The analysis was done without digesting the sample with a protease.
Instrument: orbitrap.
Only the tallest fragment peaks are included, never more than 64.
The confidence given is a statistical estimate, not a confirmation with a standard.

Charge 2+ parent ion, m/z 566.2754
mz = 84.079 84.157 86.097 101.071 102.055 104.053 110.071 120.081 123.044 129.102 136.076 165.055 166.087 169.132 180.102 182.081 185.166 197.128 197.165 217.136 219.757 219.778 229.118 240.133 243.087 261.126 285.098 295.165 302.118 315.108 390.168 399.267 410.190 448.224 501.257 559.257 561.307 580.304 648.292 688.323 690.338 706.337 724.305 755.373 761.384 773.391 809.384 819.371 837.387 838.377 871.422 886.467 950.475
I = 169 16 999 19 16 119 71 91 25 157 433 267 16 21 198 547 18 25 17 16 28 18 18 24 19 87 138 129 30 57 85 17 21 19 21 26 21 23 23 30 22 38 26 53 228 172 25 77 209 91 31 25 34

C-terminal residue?
Y (tyrosine).

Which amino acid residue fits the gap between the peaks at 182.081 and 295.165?
The spacing comes out at 113.084. That corresponds to leucine or isoleucine (L/I), residue mass 113.084.

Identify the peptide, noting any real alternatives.
IM[Oxidation]EKSTMLY
Probability: 0.98

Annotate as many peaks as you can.
y1 182.081, y2 295.165, y7 871.422, b2 261.126, b3 390.168, b6 706.337, b7 837.387, b8 950.475, b2-CH4SO 197.128, b6-H2O 688.323, b7-CH4SO 773.391, b7-H2O 819.371, b7-H2O 2+ 410.190, b8-CH4SO 886.467, a7 809.384, internal KSTM 448.224, imm(L/I) 86.097, imm(E) 102.055, imm(M) 104.053, imm(Y) 136.076